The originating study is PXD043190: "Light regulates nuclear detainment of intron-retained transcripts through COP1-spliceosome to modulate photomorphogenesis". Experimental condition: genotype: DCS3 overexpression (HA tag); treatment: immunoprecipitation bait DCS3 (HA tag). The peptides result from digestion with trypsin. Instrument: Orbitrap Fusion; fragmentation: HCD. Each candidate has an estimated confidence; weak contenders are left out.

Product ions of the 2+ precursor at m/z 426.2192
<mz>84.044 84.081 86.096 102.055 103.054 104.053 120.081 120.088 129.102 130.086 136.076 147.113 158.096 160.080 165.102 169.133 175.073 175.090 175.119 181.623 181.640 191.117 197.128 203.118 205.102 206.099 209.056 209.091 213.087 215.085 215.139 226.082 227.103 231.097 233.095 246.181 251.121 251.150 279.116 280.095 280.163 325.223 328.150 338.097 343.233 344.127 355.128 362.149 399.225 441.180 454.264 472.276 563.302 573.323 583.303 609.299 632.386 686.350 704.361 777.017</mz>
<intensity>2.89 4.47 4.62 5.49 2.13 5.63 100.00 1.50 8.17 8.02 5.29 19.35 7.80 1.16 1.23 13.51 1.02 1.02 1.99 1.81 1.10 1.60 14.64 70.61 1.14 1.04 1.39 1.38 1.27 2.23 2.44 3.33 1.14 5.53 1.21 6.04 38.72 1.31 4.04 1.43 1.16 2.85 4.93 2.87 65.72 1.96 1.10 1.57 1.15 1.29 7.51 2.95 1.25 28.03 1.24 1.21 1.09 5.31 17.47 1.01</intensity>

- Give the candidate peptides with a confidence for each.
  FMTEPVK
Probability correct: 99%

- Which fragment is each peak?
  immonium E-18 (84.044), immonium K-17 (84.081), immonium E (102.055), immonium M (104.053), immonium F (120.081), y1-18 (129.102), y1-17 (130.086), y1 (147.113), PV-28 internal (169.133), PV internal (197.128), MT-28 internal (205.102), EP-18 internal (209.091), TE-18 internal (213.087), MT-18 internal (215.085), EP internal (227.103), TE internal (231.097), MT internal (233.095), y2 (246.181), a2 (251.121), b2 (279.116), y3-18 (325.223), TEP internal (328.150), y3 (343.233), b3-18 (362.149), y4-18 (454.264), y4 (472.276), y5 (573.323), y6-18 (686.350), y6 (704.361)